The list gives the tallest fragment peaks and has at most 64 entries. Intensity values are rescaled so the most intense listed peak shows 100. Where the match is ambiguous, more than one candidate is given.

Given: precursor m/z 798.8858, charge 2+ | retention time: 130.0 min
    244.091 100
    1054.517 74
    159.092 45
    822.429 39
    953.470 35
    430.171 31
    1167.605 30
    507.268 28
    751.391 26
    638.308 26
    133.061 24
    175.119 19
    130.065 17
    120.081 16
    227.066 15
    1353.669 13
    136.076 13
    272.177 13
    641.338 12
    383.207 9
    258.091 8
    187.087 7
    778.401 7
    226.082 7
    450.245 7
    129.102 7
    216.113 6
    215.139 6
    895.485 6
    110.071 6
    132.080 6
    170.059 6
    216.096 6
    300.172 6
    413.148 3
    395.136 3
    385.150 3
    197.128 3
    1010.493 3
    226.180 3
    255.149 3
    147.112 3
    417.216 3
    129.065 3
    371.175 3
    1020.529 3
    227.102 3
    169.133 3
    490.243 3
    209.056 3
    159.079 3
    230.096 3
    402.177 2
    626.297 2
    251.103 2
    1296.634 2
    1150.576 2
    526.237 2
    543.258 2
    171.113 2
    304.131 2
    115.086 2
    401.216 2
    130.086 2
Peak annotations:
120.081: immonium F
159.092: immonium W
175.119: y1+
197.128: int(LT-H2O)
215.139: int(LT)
216.096: a2+
226.082: b2-H2O+
227.066: b2-NH3+
244.091: b2+
272.177: int(WL-CO)
300.172: int(WL)
304.131: int(TMA)
383.207: int(WLT-H2O)
401.216: int(WLT)
402.177: a3+
413.148: b3-NH3+
417.216: int(LTMA)
430.171: b3+
450.245: y4+
490.243: y5-NH3+
507.268: y5+
543.258: b4+
626.297: b5-H2O+
638.308: y6+
751.391: y7+
822.429: y8+
953.470: y9+
1054.517: y10+
1150.576: y11-NH3+
1167.605: y11+
1353.669: y12+
Putative peptide: DQWLTMALMGGFAR (prob. 99%)
Modifications: none; Precursor error: -1.1 ppm; Intensity explained: 76%; Backbone bonds with an ion: 10 of 13; Neutral mass: 1595.757 Da; Residues the ladder does not order: D1-Q2, G11-A13

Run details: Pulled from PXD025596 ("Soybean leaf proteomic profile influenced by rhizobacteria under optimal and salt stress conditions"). The specimen is from Glycine max. Soybean seeds were inoculated with the rhizobacteria Rhizobium sp. SL42, Hydrogenophaga sp. SL48, or both, with or without Bradyrhizobium japonicum, and grown under optimal or 150 mM NaCl conditions. Leaf proteomes were compared between inoculated and control plants to study growth promotion and salt stress responses. Sample details: material: leaf; setting: growth chamber, vermiculite; time: 28 days after planting. The proteins had been digested by trypsin. What were the spectra measured on? Q Exactive HF.